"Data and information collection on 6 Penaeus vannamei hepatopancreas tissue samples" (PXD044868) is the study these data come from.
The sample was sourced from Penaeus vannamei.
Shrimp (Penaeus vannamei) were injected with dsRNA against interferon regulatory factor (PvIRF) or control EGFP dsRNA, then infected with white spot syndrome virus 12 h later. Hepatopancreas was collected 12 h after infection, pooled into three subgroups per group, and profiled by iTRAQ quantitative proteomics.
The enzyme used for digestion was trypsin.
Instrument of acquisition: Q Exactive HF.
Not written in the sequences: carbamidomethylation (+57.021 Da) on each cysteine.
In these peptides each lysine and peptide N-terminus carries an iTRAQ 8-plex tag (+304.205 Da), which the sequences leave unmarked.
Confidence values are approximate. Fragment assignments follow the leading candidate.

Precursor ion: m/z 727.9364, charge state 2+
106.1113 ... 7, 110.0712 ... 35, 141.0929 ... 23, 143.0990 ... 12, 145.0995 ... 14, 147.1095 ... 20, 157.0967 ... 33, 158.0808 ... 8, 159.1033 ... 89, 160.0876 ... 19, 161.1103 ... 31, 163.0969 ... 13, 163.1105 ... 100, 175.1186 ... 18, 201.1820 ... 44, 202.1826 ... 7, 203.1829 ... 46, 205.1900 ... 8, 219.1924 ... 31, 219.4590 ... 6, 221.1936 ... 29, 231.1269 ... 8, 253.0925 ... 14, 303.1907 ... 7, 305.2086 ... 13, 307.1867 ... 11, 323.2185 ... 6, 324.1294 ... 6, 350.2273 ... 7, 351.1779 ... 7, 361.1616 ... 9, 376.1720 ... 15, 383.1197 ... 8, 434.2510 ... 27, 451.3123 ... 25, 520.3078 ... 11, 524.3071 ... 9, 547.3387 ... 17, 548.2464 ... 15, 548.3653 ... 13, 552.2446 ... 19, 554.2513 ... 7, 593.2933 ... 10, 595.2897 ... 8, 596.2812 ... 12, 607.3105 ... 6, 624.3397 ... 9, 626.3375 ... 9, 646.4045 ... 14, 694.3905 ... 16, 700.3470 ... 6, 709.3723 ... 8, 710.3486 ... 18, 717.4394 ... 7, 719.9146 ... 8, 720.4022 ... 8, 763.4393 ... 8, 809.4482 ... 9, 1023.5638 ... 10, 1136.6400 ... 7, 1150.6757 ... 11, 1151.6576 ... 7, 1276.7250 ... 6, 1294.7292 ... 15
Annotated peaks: b1 (434.2510); y1 (451.3123); b2 (547.3387); b3 (646.4045); intact tag (305.2086); y5 (809.4482); y4-H2O (720.4022); b4 (717.4394)
Match: ELVAETGK
Reliability: 90%
Formula: C50[13C]14H111N15[15N]2O20 | Theoretical neutral mass: 1453.8602 Da | Matched intensity: 11% | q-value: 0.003 | Taxon: Penaeus vannamei | Measured neutral mass: 1453.858 Da | Order taken from the database: E5-G7